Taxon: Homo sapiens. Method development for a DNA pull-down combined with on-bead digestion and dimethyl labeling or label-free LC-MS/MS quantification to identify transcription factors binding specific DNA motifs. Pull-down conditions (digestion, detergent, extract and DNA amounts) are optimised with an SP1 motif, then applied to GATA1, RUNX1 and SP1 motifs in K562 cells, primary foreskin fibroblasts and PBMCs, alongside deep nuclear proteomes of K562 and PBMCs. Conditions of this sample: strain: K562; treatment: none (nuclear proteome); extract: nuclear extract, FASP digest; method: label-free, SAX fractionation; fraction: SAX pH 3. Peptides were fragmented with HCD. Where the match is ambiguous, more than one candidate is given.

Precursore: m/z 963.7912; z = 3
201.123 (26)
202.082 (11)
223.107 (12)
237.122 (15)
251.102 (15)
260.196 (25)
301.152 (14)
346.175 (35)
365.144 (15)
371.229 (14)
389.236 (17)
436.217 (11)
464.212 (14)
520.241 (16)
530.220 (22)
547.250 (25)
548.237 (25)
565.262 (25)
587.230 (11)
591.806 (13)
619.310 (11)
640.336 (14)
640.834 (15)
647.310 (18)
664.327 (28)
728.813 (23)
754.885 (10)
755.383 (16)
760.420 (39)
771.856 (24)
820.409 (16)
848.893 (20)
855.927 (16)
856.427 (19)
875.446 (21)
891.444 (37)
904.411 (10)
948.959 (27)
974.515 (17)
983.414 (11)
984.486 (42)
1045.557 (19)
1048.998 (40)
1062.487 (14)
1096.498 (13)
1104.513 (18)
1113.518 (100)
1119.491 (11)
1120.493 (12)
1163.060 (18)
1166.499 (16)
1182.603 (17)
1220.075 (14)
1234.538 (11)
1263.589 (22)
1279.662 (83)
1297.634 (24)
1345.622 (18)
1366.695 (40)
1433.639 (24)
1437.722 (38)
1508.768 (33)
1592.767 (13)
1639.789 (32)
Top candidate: VTYSNVEEADAAMAASPHAVDGNTVELK - 0.99
Molecular formula: C122H193N33O46S; Matched intensity: 75%; Bonds covered: 22 of 27; Protein: Heterogeneous nuclear ribonucleoprotein A0 (HNRNPA0, Q13151); Species: Homo sapiens; Measured neutral mass: 2888.352 Da; Order not shown by the fragments: V1-T2, G22-V25, L27-K28
Explained peaks:
- y2, 260.196
- y3, 389.236
- y7, 760.420
- y8, 875.446
- y9, 974.515
- y10, 1045.557
- y11, 1182.603
- y11 2+, 591.806
- y12, 1279.662
- y12 2+, 640.336
- y13, 1366.695
- y14, 1437.722
- y15, 1508.768
- y15 2+, 754.885
- y16 2+, 820.409
- y17 2+, 855.927
- y18 2+, 891.444
- y19 2+, 948.959
- y20 2+, 984.486
- y21 2+, 1048.998
- y22 2+, 1113.518
- y23 2+, 1163.060
- y24 2+, 1220.075
- y25 2+, 1263.589
- b2, 201.123
- b5, 565.262
- b6, 664.327
- y3-H2O, 371.229
- y22-H2O 2+, 1104.513
- b3-H2O, 346.175
- b5-H2O, 547.250
- b5-NH3, 548.237
- b6-NH3, 647.310
- b8-H2O, 904.411
- int(SN), 202.082
- int(YS-CO), 223.107
- int(YS), 251.102
- int(SNV), 301.152
- int(YSN), 365.144
- int(YSNV), 464.212
- y12 2+ M+1, 640.834
- y15 2+ M+1, 755.383
- y17 2+ M+1, 856.427